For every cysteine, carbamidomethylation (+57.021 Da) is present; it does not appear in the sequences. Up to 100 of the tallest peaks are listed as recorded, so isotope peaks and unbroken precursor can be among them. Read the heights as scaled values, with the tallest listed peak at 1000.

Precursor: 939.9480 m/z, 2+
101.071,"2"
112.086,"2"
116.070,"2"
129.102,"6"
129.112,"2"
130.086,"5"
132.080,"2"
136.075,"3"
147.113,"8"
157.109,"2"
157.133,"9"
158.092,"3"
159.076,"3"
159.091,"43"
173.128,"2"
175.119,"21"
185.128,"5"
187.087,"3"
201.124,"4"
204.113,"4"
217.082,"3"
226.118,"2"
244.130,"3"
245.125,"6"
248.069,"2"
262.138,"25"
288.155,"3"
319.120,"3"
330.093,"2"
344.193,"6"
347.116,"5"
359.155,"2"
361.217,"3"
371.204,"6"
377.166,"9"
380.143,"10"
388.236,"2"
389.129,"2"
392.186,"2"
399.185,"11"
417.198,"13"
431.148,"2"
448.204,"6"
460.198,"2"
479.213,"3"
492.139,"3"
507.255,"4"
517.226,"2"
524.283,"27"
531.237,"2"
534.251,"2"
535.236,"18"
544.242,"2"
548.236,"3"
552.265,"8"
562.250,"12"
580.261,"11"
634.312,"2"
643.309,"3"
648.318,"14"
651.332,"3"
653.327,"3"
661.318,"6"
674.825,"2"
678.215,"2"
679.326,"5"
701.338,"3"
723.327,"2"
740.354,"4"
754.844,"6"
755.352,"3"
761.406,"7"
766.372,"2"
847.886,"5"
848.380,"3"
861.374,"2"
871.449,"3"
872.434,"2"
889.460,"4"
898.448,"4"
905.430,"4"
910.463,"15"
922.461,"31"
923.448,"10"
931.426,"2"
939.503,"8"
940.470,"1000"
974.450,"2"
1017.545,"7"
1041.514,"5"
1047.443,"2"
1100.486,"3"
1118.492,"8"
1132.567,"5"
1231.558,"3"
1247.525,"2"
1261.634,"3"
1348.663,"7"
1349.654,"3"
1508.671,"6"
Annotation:
147.113	y1
262.138	y2
377.166	y3
448.204	y4
535.236	y5
648.318	y6
761.406	y7
889.460	y8
1017.545	y9
1132.567	y10
1261.634	y11
1348.663	y12
674.825	y12^2
1508.671	y13
754.844	y13^2
847.886	y14^2
185.128	b2
371.204	b3
531.237	b4
1118.492	b9
1231.558	b10
129.102	y1-H2O
130.086	y1-NH3
244.130	y2-H2O
359.155	y3-H2O
517.226	y5-H2O
871.449	y8-H2O
872.434	y8-NH3
1100.486	b9-H2O
157.133	a2
931.426	p-NH3^2
159.076	SA internal
173.128	LS-CO internal
201.124	LS internal
217.082	SE internal
248.069	CS internal
319.120	WC-CO internal
347.116	WC internal
389.129	SADD internal
460.198	LWC internal
492.139	CSED internal
101.071	immonium Q
159.091	immonium W
755.352	y13^2 isotope
848.380	y14^2 isotope
Potential peptides:
1) ALWCSEDKQILSADDK (prob. 0.99)
Mods: only the fixed ones | Molecular formula: C80H127N21O29S | Calculated monoisotopic mass: 1877.8829 Da | Cleavages seen: 14 of 15 | Stretches of unproven order: A1-L2

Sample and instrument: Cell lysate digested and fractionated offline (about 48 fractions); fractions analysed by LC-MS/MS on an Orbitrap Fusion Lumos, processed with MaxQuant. The digest was prepared with trypsin. Measurements were performed with Orbitrap Fusion Lumos as the instrument.